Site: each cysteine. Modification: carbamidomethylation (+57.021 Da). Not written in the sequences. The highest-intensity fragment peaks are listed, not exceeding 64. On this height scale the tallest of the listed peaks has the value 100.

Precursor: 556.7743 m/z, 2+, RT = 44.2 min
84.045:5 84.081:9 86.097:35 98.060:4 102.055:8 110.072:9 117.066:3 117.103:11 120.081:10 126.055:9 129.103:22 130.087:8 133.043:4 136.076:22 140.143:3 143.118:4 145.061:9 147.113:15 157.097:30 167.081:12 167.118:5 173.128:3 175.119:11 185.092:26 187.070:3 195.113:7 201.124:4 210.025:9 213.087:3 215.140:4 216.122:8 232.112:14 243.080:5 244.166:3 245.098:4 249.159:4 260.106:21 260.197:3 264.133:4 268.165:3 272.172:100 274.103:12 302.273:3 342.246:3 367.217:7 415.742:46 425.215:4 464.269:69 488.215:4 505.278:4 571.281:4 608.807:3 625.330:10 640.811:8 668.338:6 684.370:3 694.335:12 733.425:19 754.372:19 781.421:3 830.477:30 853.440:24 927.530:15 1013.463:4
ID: VCVESIYSR, secure, 99%
Formula: C47H77N13O16S; Calculated monoisotopic mass: 1111.5332 Da; Mass error: +0.8 ppm; Share of listed intensity explained: 24%; Bonds covered: 6 of 8; Protein: NAD(P)-binding domain-containing protein (Esi_0012_0056, D8LDG8); Species: Ectocarpus siliculosus; Neutral mass: 1111.534 Da; Order not fixed by the main ion series: S5-I6, Y7-S8
Peak labels:
84.045 5 imm E-H2O
84.081 9 ?
86.097 35 imm L/I
98.060 4 ?
102.055 8 imm E
110.072 9 ?
117.066 3 ?
117.103 11 ?
120.081 10 ?
126.055 9 ?
129.103 22 ?
130.087 8 ?
133.043 4 imm C(cam)
136.076 22 imm Y
140.143 3 ?
143.118 4 ?
145.061 9 ?
147.113 15 ?
157.097 30 ?
167.081 12 ?
167.118 5 ?
173.128 3 ?
175.119 11 y1
185.092 26 ?
187.070 3 ?
195.113 7 ?
201.124 4 ?
210.025 9 ?
213.087 3 ?
215.140 4 ?
216.122 8 ?
232.112 14 a2
243.080 5 ?
244.166 3 ?
245.098 4 ?
249.159 4 ?
260.106 21 b2
260.197 3 ?
264.133 4 ?
268.165 3 ?
272.172 100 ?
274.103 12 ?
302.273 3 ?
342.246 3 ?
367.217 7 ?
415.742 46 ?
425.215 4 y3
464.269 69 ?
488.215 4 b4
505.278 4 ?
571.281 4 ?
608.807 3 ?
625.330 10 y5
640.811 8 ?
668.338 6 ?
684.370 3 ?
694.335 12 ?
733.425 19 ?
754.372 19 y6
781.421 3 ?
830.477 30 ?
853.440 24 y7
927.530 15 ?
1013.463 4 y8

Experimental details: The sample was taken from Ectocarpus siliculosus. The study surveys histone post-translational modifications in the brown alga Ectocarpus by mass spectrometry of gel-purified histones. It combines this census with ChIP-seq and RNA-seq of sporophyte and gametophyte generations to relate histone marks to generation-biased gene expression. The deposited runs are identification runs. Experimental condition: strain: Ec32; material: histones from isolated nuclei; extract: acid-extracted histones, SDS-PAGE gel band, protease digest. The peptides come from proteins digested with trypsin. For these measurements the instrument was Q Exactive HF-X and fragmentation was done by HCD.